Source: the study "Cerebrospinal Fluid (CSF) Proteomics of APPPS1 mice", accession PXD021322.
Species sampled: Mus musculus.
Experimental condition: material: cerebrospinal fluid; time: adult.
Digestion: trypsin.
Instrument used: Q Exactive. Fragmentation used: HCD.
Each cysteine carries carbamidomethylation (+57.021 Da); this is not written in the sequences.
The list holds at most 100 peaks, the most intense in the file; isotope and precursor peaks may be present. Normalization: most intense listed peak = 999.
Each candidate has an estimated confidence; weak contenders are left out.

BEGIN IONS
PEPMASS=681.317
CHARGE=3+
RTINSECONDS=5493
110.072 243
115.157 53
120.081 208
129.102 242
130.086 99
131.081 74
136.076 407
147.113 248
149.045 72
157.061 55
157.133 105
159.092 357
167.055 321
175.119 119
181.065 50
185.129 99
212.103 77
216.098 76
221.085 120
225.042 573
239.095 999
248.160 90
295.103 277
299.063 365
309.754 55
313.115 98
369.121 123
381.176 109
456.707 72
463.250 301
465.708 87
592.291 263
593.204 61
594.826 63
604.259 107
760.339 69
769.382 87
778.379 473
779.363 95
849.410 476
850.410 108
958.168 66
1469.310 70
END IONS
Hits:
1) LACCVVGTSSSAAWESQTK	0.99
Formula: C84H136N24O31S2
Theoretical neutral mass: 2040.9245 Da
Backbone bonds with an ion: 10 of 18
From protein: Extracellular superoxide dismutase [Cu-Zn] (Sod3, O09164)
Location: 219-237
Taxon: Mus musculus
Measured neutral mass: 2040.929 Da
Order not fixed by the main ion series: L1-A2, V6-G7, T8-A12, S16-Q17
Identified fragments: 129.102 -> y1-H2O | 130.086 -> y1-NH3 | 147.113 -> y1 | 157.133 -> a2 | 159.092 -> immonium W | 185.129 -> b2 | 248.160 -> y2 | 381.176 -> y6-NH3^2 | 463.250 -> y4 | 592.291 -> y5 | 604.259 -> b5 | 760.339 -> b7 | 769.382 -> y15^2 | 778.379 -> y6 | 849.410 -> y7 | 850.410 -> y7 13C